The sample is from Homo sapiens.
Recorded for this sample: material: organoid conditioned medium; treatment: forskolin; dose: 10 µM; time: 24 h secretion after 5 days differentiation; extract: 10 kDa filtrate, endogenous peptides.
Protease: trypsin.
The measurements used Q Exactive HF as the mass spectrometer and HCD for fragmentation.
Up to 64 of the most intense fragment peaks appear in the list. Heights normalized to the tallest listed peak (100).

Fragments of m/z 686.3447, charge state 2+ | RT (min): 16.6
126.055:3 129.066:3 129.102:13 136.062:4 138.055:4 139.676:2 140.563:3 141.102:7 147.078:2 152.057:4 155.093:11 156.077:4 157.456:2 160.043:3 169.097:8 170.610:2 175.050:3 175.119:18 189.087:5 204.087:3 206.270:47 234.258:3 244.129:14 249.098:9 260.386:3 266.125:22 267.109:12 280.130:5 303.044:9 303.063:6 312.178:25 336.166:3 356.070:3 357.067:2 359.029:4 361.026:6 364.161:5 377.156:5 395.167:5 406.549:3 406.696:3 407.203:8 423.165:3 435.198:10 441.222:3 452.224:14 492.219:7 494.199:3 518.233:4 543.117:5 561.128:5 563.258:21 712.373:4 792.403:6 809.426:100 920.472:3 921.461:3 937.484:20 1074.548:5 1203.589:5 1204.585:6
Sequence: APEHQPSALEHR - firm, 99%
Modifications: none
Monoisotopic mass: 1370.6691 Da
Precursor error: +4.2 ppm
Share of listed intensity explained: 60%
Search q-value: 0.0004
Organism: Bos taurus
Fragment ions:
126.055 3 none
129.066 3 none
129.102 13 none
136.062 4 none
138.055 4 none
139.676 2 none
140.563 3 none
141.102 7 a2
147.078 2 none
152.057 4 none
155.093 11 none
156.077 4 none
157.456 2 none
160.043 3 none
169.097 8 b2
170.610 2 none
175.050 3 none
175.119 18 y1
189.087 5 none
204.087 3 none
206.270 47 none
234.258 3 none
244.129 14 none
249.098 9 int(EH-H2O)
260.386 3 none
266.125 22 int(HQ)
267.109 12 int(EH)
280.130 5 b3-H2O
303.044 9 none
303.063 6 none
312.178 25 y2
336.166 3 none
356.070 3 none
357.067 2 none
359.029 4 none
361.026 6 none
364.161 5 int(PEH)
377.156 5 int(EHQ-H2O)
395.167 5 int(EHQ)
406.549 3 none
406.696 3 none
407.203 8 a4
423.165 3 none
435.198 10 b4
441.222 3 y3
452.224 14 none
492.219 7 int(PEHQ)
494.199 3 none
518.233 4 none
543.117 5 none
561.128 5 none
563.258 21 b5
712.373 4 y6
792.403 6 y7-NH3
809.426 100 y7
920.472 3 none
921.461 3 none
937.484 20 y8
1074.548 5 y9
1203.589 5 y10
1204.585 6 y10 M+1